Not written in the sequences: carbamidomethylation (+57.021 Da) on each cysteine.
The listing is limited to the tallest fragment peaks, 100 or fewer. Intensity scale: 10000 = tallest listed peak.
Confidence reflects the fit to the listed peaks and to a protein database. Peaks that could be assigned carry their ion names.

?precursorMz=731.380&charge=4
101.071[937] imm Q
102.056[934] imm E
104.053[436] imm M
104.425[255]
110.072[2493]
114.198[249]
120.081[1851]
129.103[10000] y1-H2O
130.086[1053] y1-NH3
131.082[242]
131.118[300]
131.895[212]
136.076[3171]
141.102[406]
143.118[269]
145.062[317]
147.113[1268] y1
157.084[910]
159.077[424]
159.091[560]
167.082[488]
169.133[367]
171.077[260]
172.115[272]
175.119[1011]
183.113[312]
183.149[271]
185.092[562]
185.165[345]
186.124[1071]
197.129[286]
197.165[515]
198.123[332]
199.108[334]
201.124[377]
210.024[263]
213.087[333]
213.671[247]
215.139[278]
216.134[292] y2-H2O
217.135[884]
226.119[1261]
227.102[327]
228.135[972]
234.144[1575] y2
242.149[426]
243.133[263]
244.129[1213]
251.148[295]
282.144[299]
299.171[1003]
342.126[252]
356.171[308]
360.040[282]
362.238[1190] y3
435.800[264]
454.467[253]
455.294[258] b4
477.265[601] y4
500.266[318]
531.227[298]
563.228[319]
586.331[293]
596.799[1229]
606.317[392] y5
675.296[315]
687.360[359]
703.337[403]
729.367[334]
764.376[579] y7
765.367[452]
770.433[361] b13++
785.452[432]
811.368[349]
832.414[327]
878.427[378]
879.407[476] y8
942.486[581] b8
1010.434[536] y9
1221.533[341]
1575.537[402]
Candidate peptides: {"KLNVTEQEKIDKLMIEMDGTEN(deam)KSK": "90%"}
PTMs: deamidation on N22
Explained intensity: 38%
Precursor neutral mass: 2921.491 Da
Order not shown by the fragments: K1-V4, T5-E8, K9-L13, M14-E16, G19-T20

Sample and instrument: The biological source of the sample is Homo sapiens. Digestion of the proteins employed trypsin. Fragmentation type: HCD.